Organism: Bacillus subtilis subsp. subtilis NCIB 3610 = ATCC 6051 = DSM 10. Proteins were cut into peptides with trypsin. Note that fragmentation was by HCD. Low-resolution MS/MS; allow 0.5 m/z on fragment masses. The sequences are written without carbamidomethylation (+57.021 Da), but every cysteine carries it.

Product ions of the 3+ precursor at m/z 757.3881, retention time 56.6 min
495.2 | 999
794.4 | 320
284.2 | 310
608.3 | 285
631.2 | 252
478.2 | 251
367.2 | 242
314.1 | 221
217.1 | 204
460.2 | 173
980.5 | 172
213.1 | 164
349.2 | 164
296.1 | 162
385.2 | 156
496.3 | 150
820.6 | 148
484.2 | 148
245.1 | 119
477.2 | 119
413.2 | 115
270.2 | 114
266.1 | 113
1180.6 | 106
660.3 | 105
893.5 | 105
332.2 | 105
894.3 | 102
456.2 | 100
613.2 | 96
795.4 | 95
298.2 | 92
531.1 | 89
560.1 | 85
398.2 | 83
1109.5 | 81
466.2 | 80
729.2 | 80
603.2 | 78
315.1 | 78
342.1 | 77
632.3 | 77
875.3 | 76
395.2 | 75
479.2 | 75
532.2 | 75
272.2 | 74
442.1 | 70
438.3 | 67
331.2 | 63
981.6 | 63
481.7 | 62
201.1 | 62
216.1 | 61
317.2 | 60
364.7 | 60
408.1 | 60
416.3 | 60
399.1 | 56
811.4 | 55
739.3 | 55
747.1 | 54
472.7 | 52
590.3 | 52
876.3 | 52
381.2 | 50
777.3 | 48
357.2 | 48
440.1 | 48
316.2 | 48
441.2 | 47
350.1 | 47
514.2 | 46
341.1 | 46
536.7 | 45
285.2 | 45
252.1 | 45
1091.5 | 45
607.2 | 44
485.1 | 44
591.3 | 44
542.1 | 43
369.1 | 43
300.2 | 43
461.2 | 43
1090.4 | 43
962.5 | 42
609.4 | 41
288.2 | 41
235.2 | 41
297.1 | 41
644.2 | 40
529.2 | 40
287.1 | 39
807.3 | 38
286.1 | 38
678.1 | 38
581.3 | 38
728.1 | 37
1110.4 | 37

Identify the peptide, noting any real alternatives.
APDTVFPFSQAESVWLPNHK - 90%

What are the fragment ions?
y4+	495.2
y6+	794.4
y2+ or b3+	284.2
y5+	608.3
b6+	631.2
y4-NH3+	478.2
b4-H2O+	367.2
y8+	980.5
b4+	385.2
y4+ iso1	496.3
y14++	820.6
b5+	484.2
y4-H2O+	477.2
b3-H2O+ or y2-H2O+	266.1
y10+	1180.6
y7+	893.5
a5+	456.2
b6-H2O+	613.2
y6+ iso1	795.4
y3+	398.2
y9+	1109.5
b5-H2O+ or y12+++	466.2
b6+ iso1	632.3
y4-NH3+ iso1	479.2
y8+ iso1	981.6
y3-NH3+	381.2
b5+ iso1	485.1
b10+	1090.4
y5+ iso1	609.4
y9+ iso1	1110.4

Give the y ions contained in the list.
y3, y4, y5, y6, y7, y8, y9, y10 and y14.

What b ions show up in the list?
b4, b5, b6 and b10.

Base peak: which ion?
m/z 495.2: y4+, the last 4 residues (PNHK), charge 1+.